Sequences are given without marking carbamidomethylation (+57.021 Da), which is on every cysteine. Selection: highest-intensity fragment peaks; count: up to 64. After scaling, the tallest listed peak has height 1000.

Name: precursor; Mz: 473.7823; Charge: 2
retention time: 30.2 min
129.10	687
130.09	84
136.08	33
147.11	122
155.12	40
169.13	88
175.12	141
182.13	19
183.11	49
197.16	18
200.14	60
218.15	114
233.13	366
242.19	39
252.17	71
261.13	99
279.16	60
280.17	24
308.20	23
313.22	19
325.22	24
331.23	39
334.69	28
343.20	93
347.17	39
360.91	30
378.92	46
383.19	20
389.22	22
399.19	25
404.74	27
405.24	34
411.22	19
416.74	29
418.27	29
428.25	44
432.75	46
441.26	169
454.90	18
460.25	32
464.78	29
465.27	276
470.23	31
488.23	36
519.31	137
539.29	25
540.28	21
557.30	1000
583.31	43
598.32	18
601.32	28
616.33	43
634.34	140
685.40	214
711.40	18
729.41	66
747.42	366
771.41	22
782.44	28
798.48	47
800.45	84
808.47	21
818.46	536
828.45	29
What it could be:
1) KALDTSLAK, 99%
Modified residues: none; Mass error: +0.6 ppm; Matched intensity: 49%; Protein match: Aldo/keto reductase (JH395_13860, A0A0G9FEF6); Residues: 94-102; Measured neutral mass: 945.550 Da; Order not fixed by the main ion series: none
Ion assignments:
147.11,y1
218.15,y2
331.23,y3
418.27,y4
519.31,y5
634.34,y6
747.42,y7
818.46,y8
200.14,b2
313.22,b3
428.25,b4
616.33,b6
729.41,b7
800.45,b8
129.10,y1-18
130.09,y1-17
182.13,b2-18
183.11,b2-17
411.22,b4-17
598.32,b6-18
711.40,b7-18
782.44,b8-18
464.78,parent-18(2+)
465.27,parent-17(2+)

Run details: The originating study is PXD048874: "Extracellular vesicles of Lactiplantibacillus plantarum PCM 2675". Conditions of this sample: organism: Lactiplantibacillus plantarum; strain: PCM 2675; material: extracellular vesicles; medium: MRS agar. The peptides come from proteins digested with trypsin. For these measurements the instrument was Q Exactive HF.